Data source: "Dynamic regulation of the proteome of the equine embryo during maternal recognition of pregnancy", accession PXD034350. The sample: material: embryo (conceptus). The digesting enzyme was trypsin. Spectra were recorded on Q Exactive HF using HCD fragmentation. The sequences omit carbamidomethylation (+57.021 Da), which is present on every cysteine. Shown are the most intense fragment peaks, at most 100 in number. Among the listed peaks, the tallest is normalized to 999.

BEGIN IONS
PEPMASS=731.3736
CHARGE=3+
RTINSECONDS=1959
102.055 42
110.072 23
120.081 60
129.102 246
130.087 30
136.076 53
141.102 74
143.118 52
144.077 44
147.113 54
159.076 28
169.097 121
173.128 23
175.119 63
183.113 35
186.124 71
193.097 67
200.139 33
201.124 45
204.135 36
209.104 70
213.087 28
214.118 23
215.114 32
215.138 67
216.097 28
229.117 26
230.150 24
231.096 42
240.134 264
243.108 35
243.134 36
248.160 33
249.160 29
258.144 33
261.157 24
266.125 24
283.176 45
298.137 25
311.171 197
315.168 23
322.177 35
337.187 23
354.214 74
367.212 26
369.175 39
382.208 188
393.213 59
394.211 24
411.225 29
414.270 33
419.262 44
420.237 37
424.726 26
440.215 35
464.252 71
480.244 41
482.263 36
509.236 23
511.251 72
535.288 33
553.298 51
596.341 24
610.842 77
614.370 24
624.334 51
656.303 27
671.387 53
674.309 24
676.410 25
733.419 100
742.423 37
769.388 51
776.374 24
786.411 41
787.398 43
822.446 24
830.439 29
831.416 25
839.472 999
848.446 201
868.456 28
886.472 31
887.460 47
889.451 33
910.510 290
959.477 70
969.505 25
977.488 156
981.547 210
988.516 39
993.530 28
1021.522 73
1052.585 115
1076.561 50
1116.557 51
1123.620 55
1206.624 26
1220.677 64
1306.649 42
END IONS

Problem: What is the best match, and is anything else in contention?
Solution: EKGPDFLVTEVEN[Deamidated]GGSLGSKK, probability 99%

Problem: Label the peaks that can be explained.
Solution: [(102.055, "a1"), (120.081, "imm F"), (129.102, "y1-H2O"), (130.087, "y1-NH3"), (147.113, "y1"), (230.150, "a2"), (240.134, "b2-H2O"), (258.144, "b2"), (283.176, "internal KGP"), (298.137, "b3-NH3"), (315.168, "b3"), (367.212, "y8^2"), (394.211, "b4-H2O"), (419.262, "y4"), (424.726, "y9^2"), (480.244, "y10-H2O^2"), (509.236, "b5-H2O"), (656.303, "b6-H2O"), (674.309, "b6"), (733.419, "y8"), (769.388, "b7-H2O"), (787.398, "b7"), (830.439, "y9-H2O"), (831.416, "y9-NH3"), (848.446, "y9"), (868.456, "b8-H2O"), (886.472, "b8"), (959.477, "y10-H2O"), (969.505, "b9-H2O"), (977.488, "y10"), (1076.561, "y11"), (1116.557, "b10"), (1306.649, "y13")]